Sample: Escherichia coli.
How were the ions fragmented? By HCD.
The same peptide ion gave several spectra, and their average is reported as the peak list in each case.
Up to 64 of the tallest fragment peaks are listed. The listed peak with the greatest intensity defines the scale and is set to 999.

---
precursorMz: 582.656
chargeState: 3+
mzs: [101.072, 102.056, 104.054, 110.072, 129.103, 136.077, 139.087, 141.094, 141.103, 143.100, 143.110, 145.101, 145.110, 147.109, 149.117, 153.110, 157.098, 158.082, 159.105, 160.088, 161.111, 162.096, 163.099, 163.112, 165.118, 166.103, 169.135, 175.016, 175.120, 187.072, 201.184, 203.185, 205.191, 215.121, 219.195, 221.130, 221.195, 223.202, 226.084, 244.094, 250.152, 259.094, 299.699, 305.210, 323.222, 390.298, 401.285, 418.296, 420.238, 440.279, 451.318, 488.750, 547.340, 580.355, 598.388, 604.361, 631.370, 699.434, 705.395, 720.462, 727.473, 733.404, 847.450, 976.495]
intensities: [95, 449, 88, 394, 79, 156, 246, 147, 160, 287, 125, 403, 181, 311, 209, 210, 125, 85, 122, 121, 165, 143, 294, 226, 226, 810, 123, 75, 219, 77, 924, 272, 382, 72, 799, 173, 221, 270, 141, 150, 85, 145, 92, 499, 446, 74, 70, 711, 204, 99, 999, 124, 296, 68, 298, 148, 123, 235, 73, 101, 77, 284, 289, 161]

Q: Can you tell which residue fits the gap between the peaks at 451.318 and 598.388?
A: The gap equals 147.070 and corresponds to phenylalanine (F), which has a residue mass of 147.068.

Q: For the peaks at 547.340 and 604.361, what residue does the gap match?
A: Spacing 57.021 -> glycine (G), residue mass 57.021.

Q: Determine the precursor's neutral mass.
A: The neutral mass is 1744.946 Da, from (m/z − 1.00728) × 3.

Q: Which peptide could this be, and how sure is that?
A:
  [iTRAQ8plex]-LEGENEATFK[iTRAQ8plex] (confidence 99%)

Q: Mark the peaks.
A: y1 (451.318); y2 (598.388); y2^2 (299.699); y3 (699.434); b1 (418.296); b2 (547.340); b3 (604.361); b4 (733.404); b5 (847.450); b6 (976.495); a1 (390.298); E immonium (102.056); tag ion (305.210)

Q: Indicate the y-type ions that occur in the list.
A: y1, y2 and y3.